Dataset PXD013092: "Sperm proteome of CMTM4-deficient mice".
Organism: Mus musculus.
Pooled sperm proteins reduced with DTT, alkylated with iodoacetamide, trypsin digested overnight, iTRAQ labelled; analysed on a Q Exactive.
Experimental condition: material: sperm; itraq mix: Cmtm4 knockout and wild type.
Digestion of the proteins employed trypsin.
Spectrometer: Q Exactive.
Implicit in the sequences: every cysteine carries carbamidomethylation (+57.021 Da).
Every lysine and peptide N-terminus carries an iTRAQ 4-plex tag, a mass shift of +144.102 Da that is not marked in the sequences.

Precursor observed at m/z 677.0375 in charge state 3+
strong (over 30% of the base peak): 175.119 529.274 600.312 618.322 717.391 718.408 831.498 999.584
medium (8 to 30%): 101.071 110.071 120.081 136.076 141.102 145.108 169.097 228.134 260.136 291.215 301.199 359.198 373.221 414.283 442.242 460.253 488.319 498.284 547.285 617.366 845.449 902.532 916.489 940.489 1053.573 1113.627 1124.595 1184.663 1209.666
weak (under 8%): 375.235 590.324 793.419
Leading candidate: DISSAVQANPALTELSLR
ID confidence: 0.99
Chemical formula: C84[13C]3H149N24[15N]O30
Error: -3.3 ppm
Explained intensity: 81%
Bonds covered: 16 of 17
Protein's organism: Mus musculus
Annotated peaks: 101.071: immonium Q, 141.102: internal PA-28, 145.108: whole tag, 169.097: internal PA, 175.119: y1, 228.134: internal VQ, 260.136: b1, 373.221: b2, 375.235: y3, 442.242: b3-18, 460.253: b3, 488.319: y4, 529.274: b4-18, 547.285: b4, 590.324: a5, 600.312: b5-18, 617.366: y5, 618.322: b5, 717.391: b6, 718.408: y6, 831.498: y7, 845.449: b7, 902.532: y8, 916.489: b8, 999.584: y9, 1113.627: y10, 1184.663: y11